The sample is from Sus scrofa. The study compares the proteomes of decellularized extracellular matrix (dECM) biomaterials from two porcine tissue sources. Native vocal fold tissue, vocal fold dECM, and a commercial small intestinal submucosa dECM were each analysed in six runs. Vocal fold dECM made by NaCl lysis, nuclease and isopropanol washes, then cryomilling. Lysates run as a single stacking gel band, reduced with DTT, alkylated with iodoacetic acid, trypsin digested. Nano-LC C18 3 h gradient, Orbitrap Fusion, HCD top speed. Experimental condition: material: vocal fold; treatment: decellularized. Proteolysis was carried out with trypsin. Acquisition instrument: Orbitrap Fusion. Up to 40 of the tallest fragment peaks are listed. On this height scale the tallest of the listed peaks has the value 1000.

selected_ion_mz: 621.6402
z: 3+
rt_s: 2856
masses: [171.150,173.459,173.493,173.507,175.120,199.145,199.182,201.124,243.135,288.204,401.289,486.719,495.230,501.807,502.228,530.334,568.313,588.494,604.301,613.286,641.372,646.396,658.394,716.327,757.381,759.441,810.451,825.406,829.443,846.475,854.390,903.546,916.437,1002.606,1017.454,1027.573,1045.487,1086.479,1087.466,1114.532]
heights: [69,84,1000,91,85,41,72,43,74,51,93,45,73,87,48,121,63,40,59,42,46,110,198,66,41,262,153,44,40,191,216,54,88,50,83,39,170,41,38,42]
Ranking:
1. IIQHC(cm)SNYSTQELLR - firm, 99%
Mods: carboxymethylation on C5
Formula: C79H127N23O27S
Precursor error: -0.3 ppm
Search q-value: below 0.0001
Residues the ladder does not order: I1-N7
Marked peaks:
* 175.120 = y1
* 199.182 = a2
* 288.204 = y2
* 401.289 = y3
* 530.334 = y4
* 641.372 = y5-17
* 658.394 = y5
* 759.441 = y6
* 829.443 = y7-17
* 846.475 = y7
* 854.390 = b7
* 1017.454 = b8
* 1086.479 = b9-18
* 1087.466 = b9-17